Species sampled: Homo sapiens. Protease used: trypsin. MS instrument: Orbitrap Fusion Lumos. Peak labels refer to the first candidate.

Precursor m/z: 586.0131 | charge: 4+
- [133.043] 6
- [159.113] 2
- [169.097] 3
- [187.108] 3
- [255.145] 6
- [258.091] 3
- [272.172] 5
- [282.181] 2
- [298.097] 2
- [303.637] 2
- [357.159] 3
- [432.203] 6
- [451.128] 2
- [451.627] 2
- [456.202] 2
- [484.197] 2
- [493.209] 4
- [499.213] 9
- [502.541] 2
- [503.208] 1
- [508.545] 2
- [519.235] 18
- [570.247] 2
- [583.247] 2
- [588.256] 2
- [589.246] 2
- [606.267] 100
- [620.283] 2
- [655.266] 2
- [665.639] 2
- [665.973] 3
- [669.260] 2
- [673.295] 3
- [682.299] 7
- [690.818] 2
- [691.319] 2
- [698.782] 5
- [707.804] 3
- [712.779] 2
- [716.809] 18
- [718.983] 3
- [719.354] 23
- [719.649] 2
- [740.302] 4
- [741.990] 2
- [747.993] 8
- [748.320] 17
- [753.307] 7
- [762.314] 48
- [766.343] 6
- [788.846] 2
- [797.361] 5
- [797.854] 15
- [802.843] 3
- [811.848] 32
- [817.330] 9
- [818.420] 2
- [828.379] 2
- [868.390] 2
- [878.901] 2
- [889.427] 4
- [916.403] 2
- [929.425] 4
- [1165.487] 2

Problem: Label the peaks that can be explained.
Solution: 272.172: y2 +PR, 432.203: y3 +C[+57.0215], 519.235: y4 +S, 606.267: y5 +S, 303.637: y5++, 719.354: y6 +I, 818.420: y7 +V, 828.379: y13++, 878.901: y14++ +T, 929.425: y15++ +T, 665.639: y16+++ +H, 718.983: y17+++ +C[+57.0215], 747.993: y18+++ +S, 187.108: b2 +VS, 484.197: b4 +C[+57.0215]H, 1165.487: b9, 583.247: b9++, 682.299: b11++ +PT, 762.314: b12++ +C[+57.0215], 508.545: b12+++, 811.848: b13++ +V, 868.390: b14++ +I, 255.145: y2-NH3, 588.256: y5-H2O, 589.246: y5-NH3, 169.097: b2-H2O, 673.295: b11-H2O++, 753.307: b12-H2O++, 802.843: b13-H2O++, 159.113: a2, 456.202: a4, 258.091: int. C[+57.0215]P, 298.097: int. C[+57.0215]H, 133.043: immonium C(cam), 665.973: y16+++ 13C

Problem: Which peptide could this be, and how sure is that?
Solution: VSC[+57.0215]HTTC[+57.0215]YRPTC[+57.0215]VISSC[+57.0215]PR (secure)

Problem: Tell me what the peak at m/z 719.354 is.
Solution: The ion y6 gives the peak at m/z 719.354; it corresponds to the last 6 residues (ISSCPR), charge 1+.

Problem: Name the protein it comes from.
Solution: Keratin-associated protein 4-9 (KRTAP4-9, Q9BYQ8), residues 183 to 201 (not unique: other genes encoding it, 1).